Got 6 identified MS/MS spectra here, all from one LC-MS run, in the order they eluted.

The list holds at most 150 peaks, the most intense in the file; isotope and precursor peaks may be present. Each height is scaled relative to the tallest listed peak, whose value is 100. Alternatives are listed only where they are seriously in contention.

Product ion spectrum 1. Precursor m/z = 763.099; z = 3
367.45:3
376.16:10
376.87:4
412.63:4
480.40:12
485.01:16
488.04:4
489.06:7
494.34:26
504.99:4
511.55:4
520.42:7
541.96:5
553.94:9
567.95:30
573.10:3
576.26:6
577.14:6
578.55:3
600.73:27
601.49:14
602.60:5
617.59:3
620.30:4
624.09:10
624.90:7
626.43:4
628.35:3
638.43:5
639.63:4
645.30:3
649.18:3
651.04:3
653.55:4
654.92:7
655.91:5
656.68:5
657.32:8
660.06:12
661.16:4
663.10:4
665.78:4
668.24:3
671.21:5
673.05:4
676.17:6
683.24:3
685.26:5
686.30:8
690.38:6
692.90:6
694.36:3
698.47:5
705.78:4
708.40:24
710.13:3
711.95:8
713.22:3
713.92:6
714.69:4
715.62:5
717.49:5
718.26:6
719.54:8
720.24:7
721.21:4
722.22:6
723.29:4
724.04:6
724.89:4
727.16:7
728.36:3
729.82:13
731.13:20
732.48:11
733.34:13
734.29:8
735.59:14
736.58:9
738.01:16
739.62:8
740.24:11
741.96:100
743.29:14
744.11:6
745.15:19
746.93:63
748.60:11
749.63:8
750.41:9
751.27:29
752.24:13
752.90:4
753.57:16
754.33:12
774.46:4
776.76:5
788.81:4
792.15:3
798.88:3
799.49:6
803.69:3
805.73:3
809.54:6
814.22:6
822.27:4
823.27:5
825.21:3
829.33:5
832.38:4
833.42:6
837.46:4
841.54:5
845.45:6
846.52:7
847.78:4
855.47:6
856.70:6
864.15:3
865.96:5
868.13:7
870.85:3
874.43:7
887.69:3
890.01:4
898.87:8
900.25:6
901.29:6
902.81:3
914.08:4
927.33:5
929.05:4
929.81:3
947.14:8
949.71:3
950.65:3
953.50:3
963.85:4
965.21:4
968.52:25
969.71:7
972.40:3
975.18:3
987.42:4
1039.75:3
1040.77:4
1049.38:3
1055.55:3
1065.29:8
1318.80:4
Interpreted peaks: 376.16 -> y1, 480.40 -> b2, 485.01 -> y7 2+, 494.34 -> b6 2+, 567.95 -> b7 2+, 660.06 -> b9 2+, 708.40 -> b10 2+, 947.14 -> b15-H2O 2+, 968.52 -> y7, 969.71 -> y7 iso1, 1318.80 -> b9
ID: [TMT6plex]-IHAC[Carbamidomethyl]LYFIAPTGHSLK[TMT6plex] via the M+1 peak
Posterior probability: 99%

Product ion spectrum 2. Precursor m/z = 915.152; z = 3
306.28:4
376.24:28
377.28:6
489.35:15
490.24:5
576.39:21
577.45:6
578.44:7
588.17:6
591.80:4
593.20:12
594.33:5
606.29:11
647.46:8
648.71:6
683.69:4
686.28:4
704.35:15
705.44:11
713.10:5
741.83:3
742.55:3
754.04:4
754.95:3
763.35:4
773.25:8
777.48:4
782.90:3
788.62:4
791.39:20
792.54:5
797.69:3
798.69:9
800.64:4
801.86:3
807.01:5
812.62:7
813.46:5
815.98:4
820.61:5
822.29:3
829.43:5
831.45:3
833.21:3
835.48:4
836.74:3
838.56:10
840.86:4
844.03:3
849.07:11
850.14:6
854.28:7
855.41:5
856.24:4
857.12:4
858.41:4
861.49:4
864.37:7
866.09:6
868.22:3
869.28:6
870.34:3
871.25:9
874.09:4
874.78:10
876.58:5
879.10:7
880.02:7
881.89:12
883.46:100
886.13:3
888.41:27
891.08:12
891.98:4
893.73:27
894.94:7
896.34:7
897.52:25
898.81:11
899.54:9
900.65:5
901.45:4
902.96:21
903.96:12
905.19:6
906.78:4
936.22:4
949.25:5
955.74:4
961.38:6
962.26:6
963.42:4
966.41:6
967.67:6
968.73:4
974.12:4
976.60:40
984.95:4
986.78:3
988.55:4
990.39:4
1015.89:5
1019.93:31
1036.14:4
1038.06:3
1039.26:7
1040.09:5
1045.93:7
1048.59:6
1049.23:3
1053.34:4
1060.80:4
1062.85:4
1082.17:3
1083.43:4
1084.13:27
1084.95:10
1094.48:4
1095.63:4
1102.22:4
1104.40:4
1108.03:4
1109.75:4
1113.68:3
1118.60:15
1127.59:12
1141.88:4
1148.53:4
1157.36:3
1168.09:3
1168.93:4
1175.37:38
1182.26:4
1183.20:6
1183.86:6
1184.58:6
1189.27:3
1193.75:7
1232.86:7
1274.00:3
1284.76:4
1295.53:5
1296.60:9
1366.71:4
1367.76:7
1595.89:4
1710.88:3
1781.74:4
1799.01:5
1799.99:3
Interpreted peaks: 376.24 -> y1, 377.28 -> y1 iso1, 489.35 -> y2, 490.24 -> y2 iso1, 576.39 -> y3, 577.45 -> y3 iso1, 593.20 -> b3, 594.33 -> b3 iso1, 647.46 -> y4, 704.35 -> y5, 791.39 -> y6, 792.54 -> y6 iso1, 881.89 -> b14-H2O 2+, 888.41 -> y15-H2O 2+, 891.08 -> b14 2+, 897.52 -> y15 2+, 1019.93 -> b16 2+, 1175.37 -> b20-NH3 2+, 1295.53 -> b9, 1366.71 -> b10
ID: [TMT6plex]-EAYPEEAYIADLDAK[Acetyl]SGASLK[TMT6plex] via the M+2 peak
Posterior probability: 99%

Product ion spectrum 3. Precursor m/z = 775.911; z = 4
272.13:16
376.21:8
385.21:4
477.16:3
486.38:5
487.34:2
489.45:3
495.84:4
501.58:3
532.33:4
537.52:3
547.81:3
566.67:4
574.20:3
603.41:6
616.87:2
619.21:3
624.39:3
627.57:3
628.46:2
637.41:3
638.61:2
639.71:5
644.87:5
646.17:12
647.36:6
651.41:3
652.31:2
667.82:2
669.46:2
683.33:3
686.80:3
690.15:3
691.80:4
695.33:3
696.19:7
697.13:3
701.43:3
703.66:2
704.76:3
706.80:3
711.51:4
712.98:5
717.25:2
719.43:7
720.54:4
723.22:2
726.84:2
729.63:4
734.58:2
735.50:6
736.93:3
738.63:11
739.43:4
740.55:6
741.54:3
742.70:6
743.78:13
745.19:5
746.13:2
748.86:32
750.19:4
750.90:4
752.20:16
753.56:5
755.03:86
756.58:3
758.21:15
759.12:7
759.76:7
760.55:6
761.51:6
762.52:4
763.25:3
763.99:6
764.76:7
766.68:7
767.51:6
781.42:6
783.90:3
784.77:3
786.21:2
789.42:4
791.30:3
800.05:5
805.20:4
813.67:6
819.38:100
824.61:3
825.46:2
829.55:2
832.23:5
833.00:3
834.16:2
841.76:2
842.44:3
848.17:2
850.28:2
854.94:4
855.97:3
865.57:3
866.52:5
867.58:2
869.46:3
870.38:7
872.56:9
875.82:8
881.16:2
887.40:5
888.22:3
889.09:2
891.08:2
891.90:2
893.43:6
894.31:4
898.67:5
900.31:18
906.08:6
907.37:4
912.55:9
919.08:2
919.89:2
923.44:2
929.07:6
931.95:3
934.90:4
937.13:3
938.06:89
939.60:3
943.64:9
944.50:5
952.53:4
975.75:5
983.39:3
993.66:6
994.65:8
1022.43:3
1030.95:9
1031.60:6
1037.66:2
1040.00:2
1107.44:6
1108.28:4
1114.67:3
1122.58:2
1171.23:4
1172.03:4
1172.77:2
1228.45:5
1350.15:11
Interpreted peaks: 272.13 -> y2, 385.21 -> y3, 646.17 -> y5, 647.36 -> y5 iso1, 738.63 -> b14 3+, 752.20 -> b9 2+ or y18-NH3 3+, 829.55 -> b3, 887.40 -> y7, 888.22 -> y7 iso1, 943.64 -> b19 3+
ID: [TMT6plex]-K[TMT6plex]LEFSPQTLC[Carbamidomethyl]C[Carbamidomethyl]YGK[Acetyl]QLC[Carbamidomethyl]TIPR via the M+1 peak
Posterior probability: 99%

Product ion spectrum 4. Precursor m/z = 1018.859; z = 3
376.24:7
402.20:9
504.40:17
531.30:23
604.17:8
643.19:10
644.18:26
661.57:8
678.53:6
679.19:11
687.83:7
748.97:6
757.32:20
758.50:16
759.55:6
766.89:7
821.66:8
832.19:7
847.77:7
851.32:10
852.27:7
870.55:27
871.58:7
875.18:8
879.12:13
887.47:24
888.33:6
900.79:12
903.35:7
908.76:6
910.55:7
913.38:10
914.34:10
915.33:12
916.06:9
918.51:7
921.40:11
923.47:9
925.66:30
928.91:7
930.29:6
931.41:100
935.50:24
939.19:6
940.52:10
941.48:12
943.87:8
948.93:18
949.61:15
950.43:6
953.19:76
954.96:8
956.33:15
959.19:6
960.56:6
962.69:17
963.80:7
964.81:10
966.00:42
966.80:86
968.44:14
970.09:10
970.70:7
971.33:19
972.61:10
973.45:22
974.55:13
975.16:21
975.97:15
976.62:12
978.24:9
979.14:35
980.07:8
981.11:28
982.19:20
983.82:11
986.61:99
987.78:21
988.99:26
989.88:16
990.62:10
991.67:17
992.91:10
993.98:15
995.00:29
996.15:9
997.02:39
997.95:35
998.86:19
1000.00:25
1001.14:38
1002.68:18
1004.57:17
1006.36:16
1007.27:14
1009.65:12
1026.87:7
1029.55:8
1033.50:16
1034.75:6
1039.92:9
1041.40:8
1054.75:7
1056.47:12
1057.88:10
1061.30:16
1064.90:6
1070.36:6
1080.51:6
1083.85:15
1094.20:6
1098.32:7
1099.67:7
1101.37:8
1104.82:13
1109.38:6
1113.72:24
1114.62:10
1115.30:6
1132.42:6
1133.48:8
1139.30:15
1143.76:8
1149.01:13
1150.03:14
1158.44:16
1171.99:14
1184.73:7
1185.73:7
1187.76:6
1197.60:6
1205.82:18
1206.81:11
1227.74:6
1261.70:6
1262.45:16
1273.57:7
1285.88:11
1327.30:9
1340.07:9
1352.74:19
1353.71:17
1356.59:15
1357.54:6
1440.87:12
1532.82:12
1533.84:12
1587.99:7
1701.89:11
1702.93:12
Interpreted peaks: 402.20 -> y3, 531.30 -> y4, 757.32 -> y6, 851.32 -> b13 2+, 870.55 -> y7, 871.58 -> y7 iso1, 887.47 -> b6, 888.33 -> b6 iso1, 935.50 -> b15 2+, 968.44 -> b7-H2O, 970.09 -> y18 2+, 986.61 -> b7, 987.78 -> b7 iso1, 990.62 -> b17-H2O 2+, 1113.72 -> y10, 1114.62 -> y10 iso1, 1149.01 -> b20 2+ or y21 2+, 1184.73 -> y11, 1205.82 -> b21 2+, 1352.74 -> y13, 1353.71 -> y13 iso1, 1356.59 -> b10, 1357.54 -> b10 iso1, 1701.89 -> b13, 1702.93 -> b13 iso1
ID: [TMT6plex]-DC[Carbamidomethyl]VGPEVEK[Acetyl]AC[Carbamidomethyl]ANPAAGSVILLENLR via the M+1 peak
Posterior probability: 90%
Could also be: [TMT6plex]-DC[Carbamidomethyl]VGPEVEK[Acetyl]AC[Carbamidomethyl]AN[Deamidated]PAAGSVILLENLR 5%
Either deamidation, or the instrument picked a heavier isotope.

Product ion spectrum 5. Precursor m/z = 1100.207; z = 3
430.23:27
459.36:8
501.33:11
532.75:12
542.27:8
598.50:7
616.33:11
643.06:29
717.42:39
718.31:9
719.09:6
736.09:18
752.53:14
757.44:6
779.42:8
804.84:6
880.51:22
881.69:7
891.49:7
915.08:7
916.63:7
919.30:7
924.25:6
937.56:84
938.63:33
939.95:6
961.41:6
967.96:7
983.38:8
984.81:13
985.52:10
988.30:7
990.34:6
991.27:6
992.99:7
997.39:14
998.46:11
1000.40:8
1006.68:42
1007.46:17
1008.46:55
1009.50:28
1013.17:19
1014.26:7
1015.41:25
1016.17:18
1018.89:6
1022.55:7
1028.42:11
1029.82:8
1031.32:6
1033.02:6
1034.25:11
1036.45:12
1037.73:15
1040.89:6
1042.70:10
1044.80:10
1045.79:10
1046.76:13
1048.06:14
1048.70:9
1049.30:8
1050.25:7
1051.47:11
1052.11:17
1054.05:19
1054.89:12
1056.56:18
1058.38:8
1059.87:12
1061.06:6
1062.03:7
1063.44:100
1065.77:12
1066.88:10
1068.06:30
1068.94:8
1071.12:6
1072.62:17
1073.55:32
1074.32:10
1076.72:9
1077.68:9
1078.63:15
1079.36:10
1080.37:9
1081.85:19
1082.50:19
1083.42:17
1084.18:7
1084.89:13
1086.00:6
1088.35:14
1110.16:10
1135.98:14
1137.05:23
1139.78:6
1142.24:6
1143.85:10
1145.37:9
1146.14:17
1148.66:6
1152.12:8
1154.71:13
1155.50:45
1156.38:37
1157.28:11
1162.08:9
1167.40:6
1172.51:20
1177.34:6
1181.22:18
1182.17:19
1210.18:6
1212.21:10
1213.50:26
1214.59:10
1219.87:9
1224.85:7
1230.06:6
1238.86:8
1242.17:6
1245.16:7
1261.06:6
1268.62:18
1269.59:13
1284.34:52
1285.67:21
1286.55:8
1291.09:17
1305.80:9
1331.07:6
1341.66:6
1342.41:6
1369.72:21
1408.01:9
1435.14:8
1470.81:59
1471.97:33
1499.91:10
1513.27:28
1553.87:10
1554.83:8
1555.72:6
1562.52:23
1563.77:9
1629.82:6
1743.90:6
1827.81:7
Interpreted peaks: 430.23 -> b2, 501.33 -> y4, 616.33 -> y5, 717.42 -> y6, 718.31 -> y6 iso1, 752.53 -> b5, 880.51 -> y7, 881.69 -> y7 iso1, 937.56 -> y8, 938.63 -> y8 iso1, 1006.68 -> b17-H2O 2+, 1008.46 -> y9, 1009.50 -> y9 iso1, 1015.41 -> b17 2+, 1082.50 -> b8-H2O, 1155.50 -> y10, 1156.38 -> y10 iso1, 1181.22 -> b20 2+, 1213.50 -> b9, 1214.59 -> b9 iso1, 1268.62 -> y11, 1269.59 -> y11 iso1, 1291.09 -> b22 2+, 1341.66 -> b23 2+, 1369.72 -> y12, 1470.81 -> b11, 1471.97 -> b11 iso1, 1562.52 -> b27 2+, 1743.90 -> b14, 1827.81 -> y17
ID: [TMT6plex]-AEPPQC[Carbamidomethyl]TSLAWSADGQTLFAGYTDNLVR via the M+1 peak
Posterior probability: 90%

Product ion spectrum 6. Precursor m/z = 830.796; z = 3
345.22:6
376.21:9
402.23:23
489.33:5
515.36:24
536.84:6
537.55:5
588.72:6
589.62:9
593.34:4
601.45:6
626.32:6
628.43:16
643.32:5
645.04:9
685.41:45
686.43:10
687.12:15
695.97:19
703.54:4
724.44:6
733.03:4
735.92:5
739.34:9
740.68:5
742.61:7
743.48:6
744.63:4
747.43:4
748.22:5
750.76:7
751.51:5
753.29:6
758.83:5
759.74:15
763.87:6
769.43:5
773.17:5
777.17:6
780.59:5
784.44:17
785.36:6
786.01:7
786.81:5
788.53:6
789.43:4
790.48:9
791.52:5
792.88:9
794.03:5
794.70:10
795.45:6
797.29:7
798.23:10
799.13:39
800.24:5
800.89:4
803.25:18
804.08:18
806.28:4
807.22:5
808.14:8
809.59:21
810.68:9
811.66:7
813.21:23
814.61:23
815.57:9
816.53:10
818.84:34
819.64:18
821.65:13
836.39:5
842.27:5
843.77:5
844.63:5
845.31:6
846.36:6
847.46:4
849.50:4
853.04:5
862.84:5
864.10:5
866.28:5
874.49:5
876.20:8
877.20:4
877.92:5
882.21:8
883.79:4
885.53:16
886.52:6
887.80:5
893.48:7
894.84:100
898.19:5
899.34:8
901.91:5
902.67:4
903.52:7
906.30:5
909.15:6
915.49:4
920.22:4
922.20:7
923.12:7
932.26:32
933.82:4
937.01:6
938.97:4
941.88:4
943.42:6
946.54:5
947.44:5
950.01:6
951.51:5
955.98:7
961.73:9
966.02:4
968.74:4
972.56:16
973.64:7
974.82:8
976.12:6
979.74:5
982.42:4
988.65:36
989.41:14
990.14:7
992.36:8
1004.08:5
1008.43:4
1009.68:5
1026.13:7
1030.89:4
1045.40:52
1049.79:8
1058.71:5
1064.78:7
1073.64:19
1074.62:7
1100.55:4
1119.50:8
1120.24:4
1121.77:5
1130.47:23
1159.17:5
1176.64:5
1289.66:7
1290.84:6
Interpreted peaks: 345.22 -> y3, 402.23 -> y4, 515.36 -> y5, 626.32 -> b3, 628.43 -> y6, 685.41 -> y7, 695.97 -> b10 2+, 739.34 -> b4, 784.44 -> y8, 785.36 -> y8 iso1, 885.53 -> y9, 886.52 -> y9 iso1, 932.26 -> b15 2+, 972.56 -> y10, 973.64 -> y10 iso1, 988.65 -> b16 2+, 1045.40 -> b17 2+, 1073.64 -> b18 2+ or y20-H2O 2+, 1100.55 -> y11, 1119.50 -> b7, 1130.47 -> b19 2+, 1176.64 -> b8, 1289.66 -> b9, 1290.84 -> b9 iso1
ID: [TMT6plex]-PLWLC[Carbamidomethyl]GYGLTQSTVGIIGLGR
Posterior probability: 99%

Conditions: The sample analysed here came from Homo sapiens. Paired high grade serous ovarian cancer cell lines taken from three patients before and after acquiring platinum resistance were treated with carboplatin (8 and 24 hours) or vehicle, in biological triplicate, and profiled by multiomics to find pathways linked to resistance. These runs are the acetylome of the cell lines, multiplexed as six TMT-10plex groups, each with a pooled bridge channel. Recorded for this sample: material: cells; health: high grade serous ovarian cancer; extract: acetyl-lysine peptide enrichment (acetylome); multiplexed conditions: cell line pairs (platinum-sensitive and resistant), carboplatin 8 h, 24 h or vehicle, plus bridge channel. The peptides come from proteins digested with trypsin. Spectra from Orbitrap Fusion, fragmentation method CID. MS2 resolution: low (0.5 m/z tolerance).